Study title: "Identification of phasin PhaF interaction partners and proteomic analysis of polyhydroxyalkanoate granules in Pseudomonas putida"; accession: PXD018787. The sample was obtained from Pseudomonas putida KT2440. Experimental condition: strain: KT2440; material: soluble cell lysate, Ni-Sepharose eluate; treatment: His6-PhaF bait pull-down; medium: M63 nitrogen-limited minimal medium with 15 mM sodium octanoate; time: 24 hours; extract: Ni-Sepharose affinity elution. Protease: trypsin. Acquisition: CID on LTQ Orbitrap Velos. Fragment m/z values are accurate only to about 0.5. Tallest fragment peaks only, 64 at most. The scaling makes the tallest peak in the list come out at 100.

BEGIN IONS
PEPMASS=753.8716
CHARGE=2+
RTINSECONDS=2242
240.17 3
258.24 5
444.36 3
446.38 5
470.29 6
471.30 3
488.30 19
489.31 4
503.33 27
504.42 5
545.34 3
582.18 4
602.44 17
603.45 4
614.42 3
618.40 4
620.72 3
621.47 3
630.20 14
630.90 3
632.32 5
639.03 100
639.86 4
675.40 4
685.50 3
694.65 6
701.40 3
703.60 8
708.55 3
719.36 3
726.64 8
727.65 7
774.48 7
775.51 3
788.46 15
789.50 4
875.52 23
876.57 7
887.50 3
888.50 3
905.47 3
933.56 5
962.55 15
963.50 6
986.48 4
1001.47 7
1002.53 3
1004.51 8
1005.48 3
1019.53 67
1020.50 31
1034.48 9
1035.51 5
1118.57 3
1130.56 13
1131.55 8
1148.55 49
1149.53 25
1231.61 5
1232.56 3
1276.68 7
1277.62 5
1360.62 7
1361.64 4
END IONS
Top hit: TEKEGSSWVGGIEK (confidence 99%)
Mods: none
Formula: C65H103N17O24
Precursor error: -5.0 ppm
Matched intensity: 81%
Backbone bonds with an ion: 12 of 13
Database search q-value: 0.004
Source protein: Polyhydroxyalkanoate granule-associated protein GA2 (PP_5007, Q88D21)
Location: 7-20
Ion assignments: y12 2+ at 639.03, y10 at 1019.53, y11 at 1148.55, y10 M+1 at 1020.50, y5 at 503.33, y11 M+1 at 1149.53, y8 at 875.52, b4 at 488.30, y6 at 602.44, y9 at 962.55, y7 at 788.46, y11-H2O at 1130.56, b9 at 1004.51, y8 M+1 at 876.57, y10-H2O at 1001.47, b13 at 1360.62, y12 at 1276.68, b4-H2O at 470.29, y9 M+1 at 963.50, y2-H2O at 258.24, y5 M+1 at 504.42, b6 at 632.32, b12 at 1231.61, y4 at 446.38, y12 M+1 at 1277.62, b4 M+1 at 489.31, y7 M+1 at 789.50, b9-H2O at 986.48, y6 M+1 at 603.45, b13 M+1 at 1361.64, b8-NH3 at 888.50, b8-H2O at 887.50, b5 at 545.34, b8 at 905.47, b9 M+1 at 1005.48, b7 at 719.36, b12 M+1 at 1232.56, b6-H2O at 614.42, b7-H2O at 701.40, b11 at 1118.57